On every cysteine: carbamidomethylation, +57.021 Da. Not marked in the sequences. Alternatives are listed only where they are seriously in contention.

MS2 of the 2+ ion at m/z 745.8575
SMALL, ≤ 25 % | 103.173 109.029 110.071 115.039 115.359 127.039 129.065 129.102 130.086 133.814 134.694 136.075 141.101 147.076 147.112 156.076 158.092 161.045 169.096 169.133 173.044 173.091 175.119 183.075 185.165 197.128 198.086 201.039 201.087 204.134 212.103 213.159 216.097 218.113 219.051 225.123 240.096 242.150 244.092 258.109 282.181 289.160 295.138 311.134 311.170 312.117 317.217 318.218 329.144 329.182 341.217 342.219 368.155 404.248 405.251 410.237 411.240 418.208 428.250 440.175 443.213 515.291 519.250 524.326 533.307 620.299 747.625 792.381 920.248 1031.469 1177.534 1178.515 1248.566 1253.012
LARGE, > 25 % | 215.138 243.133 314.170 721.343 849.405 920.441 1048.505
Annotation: y1 (175.119); y2 (289.160); y3 (418.208); y4 (519.250); y5 (620.299); y6 (721.343); y7 (792.381); y8 (849.405); y9 (920.441); y10 (1048.505); y11 (1177.534); y12 (1248.566); b2 (243.133); b3 (314.170); b4 (443.213); y1-NH3 (158.092); y10-NH3 (1031.469); b2-H2O (225.123); a2 (215.138); internal AG (129.065); internal AT (173.091); internal EA-H2O (183.075); internal EA (201.087); internal EN-CO (216.097); internal EQ-H2O (240.096); internal EN (244.092); internal EQ (258.109); internal AEQ-H2O (311.134); internal AEQ (329.144)
Best hit: LEAEQAGATTTENR
P(correct): 99%
PTMs: none
Calculated monoisotopic mass: 1489.7009 Da
Bond coverage: 12 of 13
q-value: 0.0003
Order taken from the database: L1-E2

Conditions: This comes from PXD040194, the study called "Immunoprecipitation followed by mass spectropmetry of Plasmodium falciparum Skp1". Sample origin: Plasmodium falciparum 3D7. The study characterises Cullin-RING E3 ubiquitin ligases of the malaria parasite Plasmodium falciparum. Proteins were digested with trypsin. Acquisition: HCD on Q Exactive HF.